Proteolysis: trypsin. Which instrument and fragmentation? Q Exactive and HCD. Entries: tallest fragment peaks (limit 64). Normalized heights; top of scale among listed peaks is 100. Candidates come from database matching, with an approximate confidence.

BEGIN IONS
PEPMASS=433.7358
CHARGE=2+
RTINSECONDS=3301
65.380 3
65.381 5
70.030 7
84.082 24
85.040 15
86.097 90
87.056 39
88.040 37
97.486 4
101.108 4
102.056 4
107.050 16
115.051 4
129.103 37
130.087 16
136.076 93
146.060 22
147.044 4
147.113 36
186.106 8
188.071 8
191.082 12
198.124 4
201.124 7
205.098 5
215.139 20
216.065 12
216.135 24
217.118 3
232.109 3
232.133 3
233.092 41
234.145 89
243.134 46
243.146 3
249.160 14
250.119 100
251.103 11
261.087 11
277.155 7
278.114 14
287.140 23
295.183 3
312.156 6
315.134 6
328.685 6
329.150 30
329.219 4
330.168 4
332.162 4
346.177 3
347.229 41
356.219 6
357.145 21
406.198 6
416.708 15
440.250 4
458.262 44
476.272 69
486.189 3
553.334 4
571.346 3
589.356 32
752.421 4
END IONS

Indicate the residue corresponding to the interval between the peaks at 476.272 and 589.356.
Gap 113.084: leucine or isoleucine (L/I), residue mass 113.084.

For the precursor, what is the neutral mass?
M = (m/z − 1.00728) × 2 = 865.457 Da.

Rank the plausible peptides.
1) NYLELSK [near certain, 99%]

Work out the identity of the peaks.
y1	147.113
y2	234.145
y3	347.229
y4	476.272
y5	589.356
y5 2+	295.183
y6	752.421
b2	278.114
y1-H2O	129.103
y1-NH3	130.087
y2-H2O	216.135
y2-NH3	217.118
y3-H2O	329.219
y4-H2O	458.262
y5-H2O	571.346
b2-NH3	261.087
a1	87.056
a2	250.119
internal LS	201.124
internal LE-CO	215.139
internal LE	243.134
internal YL-CO	249.160
internal YL	277.155
internal ELS-H2O	312.156
internal ELS	330.168
internal LEL	356.219
internal YLE	406.198
immonium K-NH3	84.082
immonium L/I	86.097
immonium K	101.108
immonium E	102.056
immonium Y	136.076

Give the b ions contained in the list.
b2.

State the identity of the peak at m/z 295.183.
What appears at m/z 295.183 is y5 2+, namely the last 5 residues (LELSK), charge 2+.

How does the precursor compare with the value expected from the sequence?
The calculated value is m/z 433.7345, and the resulting error is +2.9 ppm.